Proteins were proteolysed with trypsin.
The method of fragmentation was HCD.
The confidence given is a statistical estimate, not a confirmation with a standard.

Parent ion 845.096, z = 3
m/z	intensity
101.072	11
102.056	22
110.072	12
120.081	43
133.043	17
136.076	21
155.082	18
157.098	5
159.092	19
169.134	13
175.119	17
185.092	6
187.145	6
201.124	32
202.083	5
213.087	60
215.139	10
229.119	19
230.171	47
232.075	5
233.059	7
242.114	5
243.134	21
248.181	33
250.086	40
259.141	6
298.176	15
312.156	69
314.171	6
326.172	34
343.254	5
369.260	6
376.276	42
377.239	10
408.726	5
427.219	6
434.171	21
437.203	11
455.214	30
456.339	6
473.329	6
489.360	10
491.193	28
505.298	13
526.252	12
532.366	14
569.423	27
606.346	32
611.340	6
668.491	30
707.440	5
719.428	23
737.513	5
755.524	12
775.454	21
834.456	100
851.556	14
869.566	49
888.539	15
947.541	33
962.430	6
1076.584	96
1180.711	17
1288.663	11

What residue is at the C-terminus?
A (alanine).

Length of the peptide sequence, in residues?
Peptide length = 21 residues.

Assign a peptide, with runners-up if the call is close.
[TMT6plex]-FQTIDIEPDIEALLSQGPSC[Carbamidomethyl]A
Posterior probability: 99%
Close rivals: none found

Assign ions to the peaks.
101.072 (imm. Q); 102.056 (imm. E); 120.081 (imm. F); 133.043 (imm. C(cam)); 230.171 (whole tag); 232.075 (y2-H2O); 242.114 (internal GPS); 250.086 (y2); 314.171 (internal IEA); 326.172 (internal PDI); 377.239 (b1); 434.171 (y4); 455.214 (internal DIEP); 491.193 (y5); 505.298 (b2); 526.252 (internal PDIEA); 606.346 (b3); 719.428 (b4); 834.456 (b5); 947.541 (b6); 1076.584 (b7); 1288.663 (b9)

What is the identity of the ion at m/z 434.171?
The m/z 434.171 peak is y4, meaning the last 4 residues (PSCA), charge 1+.